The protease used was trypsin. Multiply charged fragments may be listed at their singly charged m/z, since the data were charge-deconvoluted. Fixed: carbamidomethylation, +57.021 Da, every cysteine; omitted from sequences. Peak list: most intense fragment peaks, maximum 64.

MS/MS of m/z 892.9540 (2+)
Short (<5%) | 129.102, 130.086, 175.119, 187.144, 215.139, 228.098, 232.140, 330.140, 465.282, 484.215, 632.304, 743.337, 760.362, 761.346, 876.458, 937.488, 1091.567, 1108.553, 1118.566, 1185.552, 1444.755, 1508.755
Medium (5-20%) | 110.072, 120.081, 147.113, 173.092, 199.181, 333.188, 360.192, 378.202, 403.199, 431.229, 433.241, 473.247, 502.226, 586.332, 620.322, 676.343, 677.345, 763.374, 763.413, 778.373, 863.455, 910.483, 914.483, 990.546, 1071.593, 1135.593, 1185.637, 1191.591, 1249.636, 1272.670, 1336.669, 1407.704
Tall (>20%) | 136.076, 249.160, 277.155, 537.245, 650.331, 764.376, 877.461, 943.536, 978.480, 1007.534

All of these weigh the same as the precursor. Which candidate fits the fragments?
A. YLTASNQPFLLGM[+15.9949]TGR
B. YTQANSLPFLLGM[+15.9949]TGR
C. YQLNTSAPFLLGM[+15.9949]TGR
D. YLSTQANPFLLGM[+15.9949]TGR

Choice A (YLTASNQPFLLGM[+15.9949]TGR). Totals of matched b and y ions: 15 for A, 10 for B, 10 for C and 12 for D.

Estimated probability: 0.99
Interpreted peaks: y9 (1007.534) | y9-CH4SO (943.536) | y5 (537.245) | Imm-Y (136.076) | a2 (249.160) | b2 (277.155) | y6 (650.331) | y12 (1336.669) | y11 (1249.636) | b3-H2O (360.192) | b3 (378.202) | y12-CH4SO (1272.670) | b4-H2O (431.229) | y5-CH4SO (473.247) | y7 (763.413) | y11-CH4SO (1185.637) | b7 (778.373) | y10-CH4SO (1071.593) | int. TA (173.092) | y6-CH4SO (586.332) | y13 (1407.704) | Imm-F (120.081) | y3 (333.188) | y8 (910.483) | y2 (232.140) | int. LT (215.139) | y14 (1508.755) | int. LT-CO (187.144) | int. SNQ (330.140) | b6-H2O (632.304) | y14-CH4SO (1444.755) | y1 (175.119) | b7-NH3 (761.346) | b7-H2O (760.362)